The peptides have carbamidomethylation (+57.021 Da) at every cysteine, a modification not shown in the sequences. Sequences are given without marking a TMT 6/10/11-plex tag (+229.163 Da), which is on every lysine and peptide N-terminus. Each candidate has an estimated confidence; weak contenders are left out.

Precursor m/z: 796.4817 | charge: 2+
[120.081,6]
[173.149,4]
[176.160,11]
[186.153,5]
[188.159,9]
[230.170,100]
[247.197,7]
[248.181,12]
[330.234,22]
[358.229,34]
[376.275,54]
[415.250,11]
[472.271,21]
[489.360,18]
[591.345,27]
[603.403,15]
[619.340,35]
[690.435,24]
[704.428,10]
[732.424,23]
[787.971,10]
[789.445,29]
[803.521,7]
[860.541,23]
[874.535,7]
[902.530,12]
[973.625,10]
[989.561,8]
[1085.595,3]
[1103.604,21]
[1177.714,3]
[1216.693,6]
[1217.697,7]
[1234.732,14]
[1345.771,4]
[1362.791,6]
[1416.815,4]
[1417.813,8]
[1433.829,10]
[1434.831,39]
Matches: {"QGGFLGLSNIK": "high"}
Mods: only the fixed ones
Formula: C67[13C]8H124N16[15N]2O19
Calculated mass: 1590.9499 Da
Matched intensity: 83%
From protein: Mucin-1 (MUC1, P15941)
Protein's organism: Homo sapiens
Observed mass: 1590.949 Da
Marked peaks:
120.08,imm F
230.17,tag ion
330.23,a1
358.23,b1
376.28,y1
415.25,b2
472.27,b3
489.36,y2
591.35,a4
603.40,y3
619.34,b4
690.44,y4
704.43,a5
732.42,b5
787.97,precursor-NH3²⁺
789.45,b6
803.52,y5
860.54,y6
874.54,a7
902.53,b7
973.63,y7
989.56,b8
1085.60,b9-H2O
1103.60,b9
1177.71,y9
1216.69,b10
1217.70,b10 13C
1234.73,y10

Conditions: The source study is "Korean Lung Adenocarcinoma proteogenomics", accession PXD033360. Sample origin: Homo sapiens. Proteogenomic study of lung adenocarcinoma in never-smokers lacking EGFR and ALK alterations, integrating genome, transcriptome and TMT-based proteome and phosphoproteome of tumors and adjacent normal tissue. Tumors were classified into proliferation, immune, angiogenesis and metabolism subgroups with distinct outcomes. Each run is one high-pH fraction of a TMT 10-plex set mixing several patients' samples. enzyme=trypsin. These are HCD spectra acquired on Q Exactive.